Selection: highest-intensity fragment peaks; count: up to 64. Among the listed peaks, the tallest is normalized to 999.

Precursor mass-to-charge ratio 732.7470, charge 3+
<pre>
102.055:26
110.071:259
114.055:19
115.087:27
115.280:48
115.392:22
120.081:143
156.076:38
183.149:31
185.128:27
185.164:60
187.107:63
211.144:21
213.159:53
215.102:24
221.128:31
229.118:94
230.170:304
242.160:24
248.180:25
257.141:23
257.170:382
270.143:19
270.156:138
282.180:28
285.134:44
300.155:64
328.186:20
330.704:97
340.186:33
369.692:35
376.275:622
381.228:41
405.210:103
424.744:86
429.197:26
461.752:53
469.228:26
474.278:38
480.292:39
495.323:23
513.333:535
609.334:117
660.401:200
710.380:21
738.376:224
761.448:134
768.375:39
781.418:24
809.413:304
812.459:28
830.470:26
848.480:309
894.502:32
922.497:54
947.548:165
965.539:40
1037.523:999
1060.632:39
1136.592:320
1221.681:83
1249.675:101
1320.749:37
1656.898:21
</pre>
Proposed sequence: (ac)-ARPLEEALDVIVSTFHK(tmt) (prob. 99%)
Elemental formula: C97[13C]4H163N24[15N]O29 | Precursor error: +1.8 ppm | Intensity explained: 94% | Backbone bonds with an ion: 15 of 16 | Organism: Mus musculus | Order not shown by the fragments: P3-L4
Matched peaks:
<pre>
102.055:26 imm(E)
110.071:259 imm(H)
114.055:19 b(1)
115.087:27 n/a
115.280:48 n/a
115.392:22 n/a
120.081:143 imm(F)
156.076:38 n/a
183.149:31 int(PL-CO)
185.128:27 int(AL)
185.164:60 int(VI-CO)
187.107:63 int(VS)
211.144:21 int(PL)
213.159:53 int(VI)
215.102:24 int(DV)
221.128:31 n/a
229.118:94 int(LD)
230.170:304 intact tag
242.160:24 a(2)
248.180:25 n/a
257.141:23 int(FH-CO)
257.170:382 y(2)++
270.143:19 n/a
270.156:138 b(2)
282.180:28 n/a
285.134:44 int(FH)
300.155:64 int(ALD)
328.186:20 int(LDV)
330.704:97 y(3)++
340.186:33 int(PLE)
369.692:35 b(6)++
376.275:622 y(1)
381.228:41 y(4)++
405.210:103 b(7)++
424.744:86 y(5)++
429.197:26 int(EALD)
461.752:53 b(8)++
469.228:26 int(PLEE)
474.278:38 y(6)++
480.292:39 b(4)
495.323:23 y(2)-H2O
513.333:535 y(2)
609.334:117 b(5)
660.401:200 y(3)
710.380:21 a(6)
738.376:224 b(6)
761.448:134 y(4)
768.375:39 n/a
781.418:24 a(7)
809.413:304 b(7)
812.459:28 n/a
830.470:26 y(5)-H2O
848.480:309 y(5)
894.502:32 a(8)
922.497:54 b(8)
947.548:165 y(6)
965.539:40 n/a
1037.523:999 b(9)
1060.632:39 y(7)
1136.592:320 b(10)
1221.681:83 a(11)
1249.675:101 b(11)
1320.749:37 n/a
1656.898:21 n/a
</pre>

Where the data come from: organism=Mus musculus. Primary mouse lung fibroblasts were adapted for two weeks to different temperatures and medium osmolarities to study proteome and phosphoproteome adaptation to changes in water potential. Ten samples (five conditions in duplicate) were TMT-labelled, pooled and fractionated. The sample: material: primary lung fibroblasts; tmt channels: control, hypoosmotic, hyperosmotic, low temperature, high temperature (duplicates) mixed in one run. The protease used was trypsin. Mass spectrometer Q Exactive, fragmentation HCD.